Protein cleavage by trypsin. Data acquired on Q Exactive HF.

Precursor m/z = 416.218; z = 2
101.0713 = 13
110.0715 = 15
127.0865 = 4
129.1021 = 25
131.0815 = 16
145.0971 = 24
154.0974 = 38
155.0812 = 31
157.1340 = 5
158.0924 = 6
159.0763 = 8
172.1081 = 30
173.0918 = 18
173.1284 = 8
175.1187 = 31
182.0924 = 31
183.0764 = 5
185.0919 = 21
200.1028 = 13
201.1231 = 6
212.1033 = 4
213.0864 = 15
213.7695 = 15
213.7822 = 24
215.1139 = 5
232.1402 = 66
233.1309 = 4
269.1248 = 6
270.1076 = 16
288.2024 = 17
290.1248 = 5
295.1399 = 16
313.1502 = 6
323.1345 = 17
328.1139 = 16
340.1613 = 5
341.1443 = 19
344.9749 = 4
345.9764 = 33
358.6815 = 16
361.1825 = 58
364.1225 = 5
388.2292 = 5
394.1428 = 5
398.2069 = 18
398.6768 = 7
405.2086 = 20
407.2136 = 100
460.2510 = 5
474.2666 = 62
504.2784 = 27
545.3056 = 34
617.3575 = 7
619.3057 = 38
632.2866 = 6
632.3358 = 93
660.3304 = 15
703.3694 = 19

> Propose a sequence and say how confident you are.
QASALEGR
ID confidence: confident, 99%

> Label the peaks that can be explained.
parent-H2O++ = 407.2136, y6 = 632.3358, y2 = 232.1402, y4 = 474.2666, y3 = 361.1825, y5 = 545.3056, y1 = 175.1187, b2-H2O = 182.0924, a2 = 172.1081, y7 = 703.3694, b4-NH3 = 341.1443, b3-NH3 = 270.1076, int(AS-CO) = 131.0815, a1 = 101.0713, b2 = 200.1028, int(AS) = 159.0763, y1-NH3 = 158.0924, b3-H2O = 269.1248, y2-NH3 = 215.1139, b2-NH3 = 183.0764, b4-H2O = 340.1613

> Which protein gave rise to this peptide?
Exosome complex exonuclease RRP44 (Dis3, Q9CSH3), residues 389 to 396.

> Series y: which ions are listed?
y1, y2, y3, y4, y5, y6 and y7.

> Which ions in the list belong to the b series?
b2.

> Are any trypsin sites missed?
No site was missed.